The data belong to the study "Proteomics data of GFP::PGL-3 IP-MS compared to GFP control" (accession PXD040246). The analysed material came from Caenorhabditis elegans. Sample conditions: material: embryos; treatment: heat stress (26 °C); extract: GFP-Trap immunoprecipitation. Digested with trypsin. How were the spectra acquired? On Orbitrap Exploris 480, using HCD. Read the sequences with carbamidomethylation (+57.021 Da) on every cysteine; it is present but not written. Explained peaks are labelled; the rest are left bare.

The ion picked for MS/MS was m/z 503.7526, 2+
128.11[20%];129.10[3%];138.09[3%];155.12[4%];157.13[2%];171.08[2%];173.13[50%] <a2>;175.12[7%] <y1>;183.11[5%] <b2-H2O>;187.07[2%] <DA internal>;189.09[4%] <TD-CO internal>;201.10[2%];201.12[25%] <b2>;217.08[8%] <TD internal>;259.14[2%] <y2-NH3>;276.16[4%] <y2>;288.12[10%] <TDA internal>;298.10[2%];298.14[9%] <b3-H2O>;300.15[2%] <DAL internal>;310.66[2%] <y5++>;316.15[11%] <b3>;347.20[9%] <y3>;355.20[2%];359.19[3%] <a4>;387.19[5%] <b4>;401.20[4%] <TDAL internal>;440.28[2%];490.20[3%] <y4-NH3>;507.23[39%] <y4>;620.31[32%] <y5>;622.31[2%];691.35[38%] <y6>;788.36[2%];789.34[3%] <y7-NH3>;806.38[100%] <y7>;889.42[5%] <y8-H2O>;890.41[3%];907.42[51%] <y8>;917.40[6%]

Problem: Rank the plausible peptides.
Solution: VTDALCATR
Confidence: 99%
Alternative assignments: none close

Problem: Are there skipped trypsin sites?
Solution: No.

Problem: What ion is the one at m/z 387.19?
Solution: m/z 387.19 represents b4, namely the first 4 residues (VTDA), charge 1+.